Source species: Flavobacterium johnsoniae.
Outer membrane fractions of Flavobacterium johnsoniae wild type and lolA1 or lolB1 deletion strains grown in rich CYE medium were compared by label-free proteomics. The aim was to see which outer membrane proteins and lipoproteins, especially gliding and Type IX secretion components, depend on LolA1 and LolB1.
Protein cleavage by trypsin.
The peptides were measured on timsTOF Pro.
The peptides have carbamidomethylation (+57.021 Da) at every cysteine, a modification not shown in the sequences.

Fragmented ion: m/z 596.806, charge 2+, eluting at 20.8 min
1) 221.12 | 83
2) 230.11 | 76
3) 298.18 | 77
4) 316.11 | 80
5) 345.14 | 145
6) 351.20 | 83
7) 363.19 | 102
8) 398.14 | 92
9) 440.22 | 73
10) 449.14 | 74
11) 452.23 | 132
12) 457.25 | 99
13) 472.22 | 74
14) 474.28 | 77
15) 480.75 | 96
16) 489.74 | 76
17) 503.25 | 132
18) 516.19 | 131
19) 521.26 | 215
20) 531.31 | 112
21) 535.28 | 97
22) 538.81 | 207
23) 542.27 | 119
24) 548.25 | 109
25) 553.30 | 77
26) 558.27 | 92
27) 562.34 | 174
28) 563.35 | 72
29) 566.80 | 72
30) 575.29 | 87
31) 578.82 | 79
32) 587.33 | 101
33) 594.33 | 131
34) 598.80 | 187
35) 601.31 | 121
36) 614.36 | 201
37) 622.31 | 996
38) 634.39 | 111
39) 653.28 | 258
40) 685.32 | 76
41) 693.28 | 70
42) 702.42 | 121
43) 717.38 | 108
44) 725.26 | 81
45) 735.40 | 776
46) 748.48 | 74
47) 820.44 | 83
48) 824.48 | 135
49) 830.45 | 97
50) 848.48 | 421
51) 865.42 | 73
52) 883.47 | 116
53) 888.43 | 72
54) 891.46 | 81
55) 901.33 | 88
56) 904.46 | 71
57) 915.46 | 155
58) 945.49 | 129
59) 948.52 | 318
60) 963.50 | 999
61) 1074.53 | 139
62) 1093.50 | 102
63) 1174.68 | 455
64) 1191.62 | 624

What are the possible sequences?
TQDLITGTTDK
Probability correct: 0.99

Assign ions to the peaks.
363.19 y3, 521.26 y5, 622.31 y6, 735.40 y7, 848.48 y8, 963.50 y9, 230.11 b2, 345.14 b3, 503.25 y5-H2O, 717.38 y7-H2O, 830.45 y8-H2O, 945.49 y9-H2O, 1074.53 y10-NH3, 440.22 b4-H2O, 553.30 b5-H2O

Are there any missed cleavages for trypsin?
It has none.

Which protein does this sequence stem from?
Galanin (SAMN05444388_106139, A0A1M5Q1S0), residues 128 to 138.

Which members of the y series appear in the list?
y3, y5, y6, y7, y8 and y9.

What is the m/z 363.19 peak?
That's y3 at m/z 363.19, in other words the last 3 residues (TDK), charge 1+.